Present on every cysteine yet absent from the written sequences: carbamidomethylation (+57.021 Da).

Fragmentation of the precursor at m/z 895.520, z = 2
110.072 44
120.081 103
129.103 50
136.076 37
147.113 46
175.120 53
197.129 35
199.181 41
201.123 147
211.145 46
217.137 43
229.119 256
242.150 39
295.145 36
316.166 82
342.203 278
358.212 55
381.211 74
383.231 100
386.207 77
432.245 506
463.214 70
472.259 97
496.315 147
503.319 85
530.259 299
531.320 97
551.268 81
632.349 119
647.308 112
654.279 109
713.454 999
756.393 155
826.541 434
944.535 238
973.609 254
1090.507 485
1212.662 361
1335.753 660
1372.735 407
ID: DLLLSSSTFLPLTALAK, very strong, 99%
Calculated mass: 1789.0237 Da
Backbone bonds with an ion: 8 of 16
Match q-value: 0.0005
Residues whose order the peaks leave open: D1-L2, S5-T8, P11-L12, T13-A16
Labelled peaks:
* 120.08 = F immonium
* 129.10 = y1-H2O
* 147.11 = y1
* 201.12 = a2
* 211.15 = int. LP
* 229.12 = b2
* 342.20 = b3
* 358.21 = int. FLP
* 383.23 = int. PLTA
* 496.32 = int. PLTAL
* 503.32 = y5
* 713.45 = y7
* 826.54 = y8
* 973.61 = y9
* 1335.75 = y13

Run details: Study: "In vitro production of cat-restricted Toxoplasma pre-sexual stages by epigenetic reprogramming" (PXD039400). Species in the dataset: Homo sapiens and Toxoplasma gondii RH. Experimental condition: strain: RH AP2XII-1 mAID / AP2XI-2 mAID; material: infected human foreskin fibroblast cells; genotype: AP2XII-1 and AP2XI-2 conditional double knockdown (auxin-inducible degron); treatment: indole-3-acetic acid (AP2 depletion); time: 48 h; medium: DMEM with 10% fetal bovine serum. The enzyme used for digestion was trypsin. Measurements were performed with Q Exactive HF as the instrument.